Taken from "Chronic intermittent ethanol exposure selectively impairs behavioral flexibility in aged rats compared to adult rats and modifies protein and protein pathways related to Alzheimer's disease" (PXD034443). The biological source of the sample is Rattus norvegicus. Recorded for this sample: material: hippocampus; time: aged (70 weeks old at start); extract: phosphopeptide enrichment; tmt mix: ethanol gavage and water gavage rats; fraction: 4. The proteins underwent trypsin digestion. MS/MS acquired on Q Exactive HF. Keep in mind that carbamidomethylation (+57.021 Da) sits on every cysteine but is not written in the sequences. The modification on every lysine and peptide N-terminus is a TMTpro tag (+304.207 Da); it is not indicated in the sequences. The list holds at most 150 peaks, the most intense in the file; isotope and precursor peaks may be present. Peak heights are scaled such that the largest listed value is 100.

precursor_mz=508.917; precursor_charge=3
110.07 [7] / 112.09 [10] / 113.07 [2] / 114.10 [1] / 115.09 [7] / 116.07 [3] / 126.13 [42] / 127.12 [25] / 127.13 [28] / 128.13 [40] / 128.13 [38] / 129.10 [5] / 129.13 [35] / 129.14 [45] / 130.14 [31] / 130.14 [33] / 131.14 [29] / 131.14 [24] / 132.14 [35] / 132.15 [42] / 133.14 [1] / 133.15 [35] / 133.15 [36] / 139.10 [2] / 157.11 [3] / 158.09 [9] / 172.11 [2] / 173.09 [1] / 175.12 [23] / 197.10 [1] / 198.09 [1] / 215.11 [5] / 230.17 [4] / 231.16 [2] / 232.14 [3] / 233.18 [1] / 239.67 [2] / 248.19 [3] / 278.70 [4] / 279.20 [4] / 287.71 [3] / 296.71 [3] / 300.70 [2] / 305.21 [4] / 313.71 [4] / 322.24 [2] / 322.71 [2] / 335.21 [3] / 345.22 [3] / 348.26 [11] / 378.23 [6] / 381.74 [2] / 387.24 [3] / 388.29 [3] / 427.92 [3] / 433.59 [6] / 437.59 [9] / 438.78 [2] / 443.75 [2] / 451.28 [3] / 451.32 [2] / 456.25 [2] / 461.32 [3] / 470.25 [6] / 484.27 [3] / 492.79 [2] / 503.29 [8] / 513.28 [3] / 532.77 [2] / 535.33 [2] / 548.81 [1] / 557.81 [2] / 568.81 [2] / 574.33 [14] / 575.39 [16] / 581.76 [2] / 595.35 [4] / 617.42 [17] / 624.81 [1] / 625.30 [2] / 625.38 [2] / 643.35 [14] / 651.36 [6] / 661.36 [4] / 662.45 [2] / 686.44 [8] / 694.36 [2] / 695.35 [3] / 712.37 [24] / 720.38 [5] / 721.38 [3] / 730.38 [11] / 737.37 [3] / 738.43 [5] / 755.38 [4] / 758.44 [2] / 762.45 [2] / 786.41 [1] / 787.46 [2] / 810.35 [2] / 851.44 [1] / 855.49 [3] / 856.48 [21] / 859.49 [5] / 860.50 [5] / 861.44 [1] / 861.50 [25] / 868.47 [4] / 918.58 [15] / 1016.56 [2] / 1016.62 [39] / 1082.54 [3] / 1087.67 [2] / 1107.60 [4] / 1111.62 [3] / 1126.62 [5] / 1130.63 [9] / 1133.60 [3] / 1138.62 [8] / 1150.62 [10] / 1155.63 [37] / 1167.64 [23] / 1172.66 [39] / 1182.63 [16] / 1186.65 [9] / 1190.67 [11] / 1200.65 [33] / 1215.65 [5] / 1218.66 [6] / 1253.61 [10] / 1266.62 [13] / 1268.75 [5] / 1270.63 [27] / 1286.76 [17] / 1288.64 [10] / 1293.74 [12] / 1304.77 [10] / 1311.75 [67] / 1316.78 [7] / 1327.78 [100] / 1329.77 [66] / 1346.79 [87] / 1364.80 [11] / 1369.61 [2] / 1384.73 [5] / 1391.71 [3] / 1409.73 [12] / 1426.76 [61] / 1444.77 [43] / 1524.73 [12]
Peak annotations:
y(1) +R 175.12
y(2) +G 232.14
y(3) +L 345.22
y(5) +AS 503.29
y(6) +A 574.33
b(1) +R 461.32
b(1)^2+ 231.16
b(2) +R 617.42
y(1)-18 157.11
y(1)-17 158.09
y(2)-17 215.11
y(7)-98 643.35
y(8)-98 810.35
b(2)-17^2+ 300.70
b(3)-98 686.44
b(7)-98 1082.54
b(7)-18^2+ 581.76
precursor 1524.73
imm R-17 112.09
tag ion 305.21
reporter ion 126.13
reporter ion 127.12
reporter ion 127.13
reporter ion 128.13
reporter ion 128.13
reporter ion 129.13
reporter ion 129.14
reporter ion 130.14
reporter ion 130.14
reporter ion 131.14
reporter ion 131.14
reporter ion 132.14
reporter ion 132.15
reporter ion 133.14
reporter ion 133.15
reporter ion 133.15
Sequences that fit:
- RRS(ph)S(ph)AASLGR, 0.90
Monoisotopic mass: 1523.7295 Da
Share of listed intensity explained: 36%
Bonds covered: 7 of 9
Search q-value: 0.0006
Source protein: Arf-GAP with GTPase, ANK repeat and PH domain-containing protein 2 (Agap2, Q8CGU4)
Location: 1169-1178
Species: Rattus norvegicus
Residues the ladder does not order: A6-S7